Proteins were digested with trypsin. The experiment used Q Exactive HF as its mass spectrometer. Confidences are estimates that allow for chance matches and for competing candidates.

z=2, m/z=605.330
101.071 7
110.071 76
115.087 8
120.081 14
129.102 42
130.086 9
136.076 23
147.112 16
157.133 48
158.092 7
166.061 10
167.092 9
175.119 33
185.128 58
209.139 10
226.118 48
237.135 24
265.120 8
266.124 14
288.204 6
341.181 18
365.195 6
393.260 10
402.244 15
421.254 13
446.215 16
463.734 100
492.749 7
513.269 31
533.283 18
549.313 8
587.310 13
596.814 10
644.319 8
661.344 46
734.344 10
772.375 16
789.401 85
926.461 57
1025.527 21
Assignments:
y1	175.119
y2	288.204
y4	402.244
y5	533.283
y6	661.344
y7	789.401
y8	926.461
y8^2	463.734
y9	1025.527
y9^2	513.269
b2	185.128
b4	421.254
b5	549.313
y1-NH3	158.092
y6-NH3	644.319
y7-NH3	772.375
a2	157.133
a4	393.260
parent-NH3^2	596.814
int(VH-CO)	209.139
int(VH)	237.135
int(HQ)	266.124
int(VHQ)	365.195
imm(Q)	101.071
imm(H)	110.071
Hits:
  AIVHQQMGGLR (prob. 99%)
PTMs: none; Calculated mass: 1208.6448 Da; Intensity explained: 74%; Order taken from the database: A1-I2